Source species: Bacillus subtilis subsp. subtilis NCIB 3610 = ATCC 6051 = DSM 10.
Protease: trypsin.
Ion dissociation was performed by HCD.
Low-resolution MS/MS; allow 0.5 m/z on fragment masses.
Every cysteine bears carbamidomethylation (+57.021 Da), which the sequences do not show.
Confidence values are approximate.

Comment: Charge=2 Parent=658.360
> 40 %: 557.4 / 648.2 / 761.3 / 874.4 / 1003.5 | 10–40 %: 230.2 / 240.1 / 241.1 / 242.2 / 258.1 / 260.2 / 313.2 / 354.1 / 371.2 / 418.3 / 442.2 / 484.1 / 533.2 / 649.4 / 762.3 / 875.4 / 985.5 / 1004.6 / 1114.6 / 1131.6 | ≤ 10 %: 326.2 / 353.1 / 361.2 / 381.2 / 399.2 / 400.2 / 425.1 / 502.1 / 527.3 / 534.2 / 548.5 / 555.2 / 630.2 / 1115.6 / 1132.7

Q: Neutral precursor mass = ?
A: 1314.705 Da [(m/z − 1.00728) × 2].

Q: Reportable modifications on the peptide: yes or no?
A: No modifications to list.

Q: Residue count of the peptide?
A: 12 residues long.

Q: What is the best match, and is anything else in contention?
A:
- ALQEIIDDGTLK	very high, 99%

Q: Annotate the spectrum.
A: y2 260.2, y3 361.2, y4 418.3, y5 533.2, y6 648.2, y7 761.3, y7^2+ 381.2, y8 874.4, y9 1003.5, y10 1131.6, b3 313.2, b4 442.2, b5 555.2, y2-18 242.2, y4-18 400.2, y6-18 630.2, y9-18 985.5, y10-17 1114.6, y10-18^2+ 557.4, b4-17 425.1, a5 527.3, y5 isotope 534.2, y7 isotope 762.3, y8 isotope 875.4, y9 isotope 1004.6, y10-17 isotope 1115.6, y10 isotope 1132.7

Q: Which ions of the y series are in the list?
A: y2, y3, y4, y5, y6, y7, y8, y9 and y10.

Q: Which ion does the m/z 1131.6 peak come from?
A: You are looking at y10 at m/z 1131.6, which corresponds to the last 10 residues (QEIIDDGTLK), charge 1+.

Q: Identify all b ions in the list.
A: b3, b4 and b5.

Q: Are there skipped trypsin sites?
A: No missed sites.